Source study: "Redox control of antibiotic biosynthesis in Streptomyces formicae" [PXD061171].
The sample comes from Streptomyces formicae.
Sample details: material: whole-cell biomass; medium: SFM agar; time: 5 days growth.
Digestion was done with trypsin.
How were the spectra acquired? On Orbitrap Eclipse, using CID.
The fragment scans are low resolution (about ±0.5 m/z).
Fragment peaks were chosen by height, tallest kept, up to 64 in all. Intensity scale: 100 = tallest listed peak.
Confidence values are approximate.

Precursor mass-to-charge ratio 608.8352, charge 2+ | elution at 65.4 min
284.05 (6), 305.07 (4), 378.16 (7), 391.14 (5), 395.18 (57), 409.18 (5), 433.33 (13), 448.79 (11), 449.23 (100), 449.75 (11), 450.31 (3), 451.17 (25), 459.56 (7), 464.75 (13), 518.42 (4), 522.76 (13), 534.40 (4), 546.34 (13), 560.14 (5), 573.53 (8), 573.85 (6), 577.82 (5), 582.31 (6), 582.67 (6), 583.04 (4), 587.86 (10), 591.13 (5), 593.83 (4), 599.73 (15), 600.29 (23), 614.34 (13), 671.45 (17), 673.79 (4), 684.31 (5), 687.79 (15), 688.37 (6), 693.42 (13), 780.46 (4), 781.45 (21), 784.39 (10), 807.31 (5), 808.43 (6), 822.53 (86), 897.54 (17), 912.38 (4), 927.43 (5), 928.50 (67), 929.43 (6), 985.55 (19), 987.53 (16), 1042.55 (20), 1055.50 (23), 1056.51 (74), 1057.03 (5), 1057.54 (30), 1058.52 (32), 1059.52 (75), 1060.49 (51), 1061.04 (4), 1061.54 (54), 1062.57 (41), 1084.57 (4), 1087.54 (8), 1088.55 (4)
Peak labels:
395.18  y3 +YGR
671.45  y5 +FE
784.39  y6 +L
433.33  b1 +[TMTpro]-Q
546.34  b2 +L
693.42  b3 +F
822.53  b4 +E
985.55  b5 +Y
1042.55  b6 +G
378.16  y3-NH3
518.42  a2
599.73  precursor-H2O++
Proposed sequence: [TMTpro]-QLFEYGR [0.99]
PTMs: a TMTpro tag on the N-terminus | Elemental formula: C50[13C]7H86N12[15N]2O15 | Monoisotopic mass: 1215.6573 Da | Error: -1.2 ppm | Bonds covered: 6 of 6 | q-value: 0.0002 | Protein: Large ribosomal subunit protein bL17 (rplQ, A0A291QDQ5) | Position in protein: 27-33 | Neutral mass: 1215.656 Da